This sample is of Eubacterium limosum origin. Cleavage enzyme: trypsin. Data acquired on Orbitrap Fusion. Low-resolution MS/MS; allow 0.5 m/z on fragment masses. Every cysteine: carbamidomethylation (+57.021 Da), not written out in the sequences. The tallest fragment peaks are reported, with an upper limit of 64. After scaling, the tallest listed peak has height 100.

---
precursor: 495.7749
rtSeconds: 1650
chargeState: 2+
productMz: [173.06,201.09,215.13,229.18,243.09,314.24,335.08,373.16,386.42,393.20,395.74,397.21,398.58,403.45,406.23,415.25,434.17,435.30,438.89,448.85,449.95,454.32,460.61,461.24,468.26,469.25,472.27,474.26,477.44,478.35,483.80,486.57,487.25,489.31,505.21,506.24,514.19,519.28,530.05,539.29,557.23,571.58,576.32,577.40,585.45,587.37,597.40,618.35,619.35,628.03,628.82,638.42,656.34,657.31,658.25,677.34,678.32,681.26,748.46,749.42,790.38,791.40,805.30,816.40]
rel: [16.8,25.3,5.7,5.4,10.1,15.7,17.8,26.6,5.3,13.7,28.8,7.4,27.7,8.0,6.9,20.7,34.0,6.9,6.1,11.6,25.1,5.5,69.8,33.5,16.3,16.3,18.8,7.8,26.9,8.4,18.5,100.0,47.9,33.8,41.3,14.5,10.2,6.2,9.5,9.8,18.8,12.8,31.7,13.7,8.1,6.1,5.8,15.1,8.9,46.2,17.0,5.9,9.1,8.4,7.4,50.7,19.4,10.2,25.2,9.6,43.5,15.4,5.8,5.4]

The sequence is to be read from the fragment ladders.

The precursor m/z of 495.7749 at charge 2+ translates to a neutral mass of 989.535 Da.

y series (read from the C-terminus; start 19.018, water plus a proton):
y2 335.08: +316.06 = a gap that may be C(+57.02) + R (this step gives no order)
y3 434.17: +99.09 = V
y4 505.21: +71.04 = A
y5 576.32: +71.11 = A
y6 677.34: +101.02 = T
y7 790.38: +113.04 = L/I
Delta (MH+ - last y): 200.16 = a gap that may be A + E, or L/I + S, or T + V (this step gives no order)

b series read N-terminus first; origin at a proton (1.007):
b2 201.09: +200.08 = a gap that may be A + E, or L/I + S, or T + V (this step gives no order)
b3 314.24: +113.15 = L/I
b4 415.25: +101.01 = T
b6 557.23: +141.98 = perhaps A + A
b7 656.34: +99.11 = V
b8 816.40: +160.06 = C(+57.02)
Interval from the last b ion to the full peptide (MH+ less H2O): 156.13 = R

The steps fix (200.08 Da)LTAAVCR, where a mass stands for residues that they leave open. Leu and Ile weigh the same, so both are written L.

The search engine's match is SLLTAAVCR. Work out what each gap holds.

200.08 = SL (calculated 200.116)
Total: 989.533 Da calculated, 989.535 Da from the precursor.

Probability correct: 0.99
Fragment annotation: 173.06 a2, 201.09 b2, 314.24 b3, 335.08 y2, 395.74 y7 2+, 397.21 b4-H2O, 415.25 b4, 434.17 y3, 435.30 y3 M+1, 468.26 b5-H2O, 486.57 precursor-H2O 2+, 505.21 y4, 506.24 y4 M+1, 539.29 b6-H2O, 557.23 b6, 576.32 y5, 577.40 y5 M+1, 638.42 b7-H2O, 656.34 b7, 677.34 y6, 678.32 y6 M+1, 790.38 y7, 791.40 y7 M+1, 816.40 b8